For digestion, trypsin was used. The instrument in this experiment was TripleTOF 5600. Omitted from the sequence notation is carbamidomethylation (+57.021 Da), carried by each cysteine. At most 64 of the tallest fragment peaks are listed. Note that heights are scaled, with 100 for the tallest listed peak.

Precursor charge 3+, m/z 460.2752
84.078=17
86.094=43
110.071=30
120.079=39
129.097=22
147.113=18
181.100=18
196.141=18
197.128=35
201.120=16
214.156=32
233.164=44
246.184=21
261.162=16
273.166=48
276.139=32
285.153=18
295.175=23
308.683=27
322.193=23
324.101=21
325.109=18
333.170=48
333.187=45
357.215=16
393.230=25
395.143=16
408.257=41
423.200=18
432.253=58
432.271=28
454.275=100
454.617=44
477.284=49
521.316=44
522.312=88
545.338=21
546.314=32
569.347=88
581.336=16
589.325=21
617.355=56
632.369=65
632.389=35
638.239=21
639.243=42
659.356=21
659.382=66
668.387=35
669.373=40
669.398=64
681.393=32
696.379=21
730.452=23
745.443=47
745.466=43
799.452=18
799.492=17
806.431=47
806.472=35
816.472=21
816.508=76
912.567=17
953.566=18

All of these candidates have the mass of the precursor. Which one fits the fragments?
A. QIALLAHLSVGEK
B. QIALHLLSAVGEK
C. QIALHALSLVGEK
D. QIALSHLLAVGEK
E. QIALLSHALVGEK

Answer: C
A count of matched b and y ions gives 5 for A, 5 for B, 9 for C, 5 for D and 7 for E.

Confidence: very strong, 99%
Peaks accounted for: [(86.094, "L/I immonium"), (110.071, "H immonium"), (147.113, "y1"), (214.156, "a2"), (273.166, "y5 2+"), (295.175, "b3-H2O"), (308.683, "b6-H2O 2+"), (333.170, "y3"), (357.215, "SLVG internal"), (408.257, "b4-H2O"), (432.253, "y4"), (454.275, "parent-H2O 3+"), (477.284, "y9 2+"), (545.338, "y5"), (546.314, "b5-NH3"), (617.355, "y12-NH3 2+"), (632.369, "y6"), (745.443, "y7"), (799.452, "y8-NH3"), (816.472, "y8")]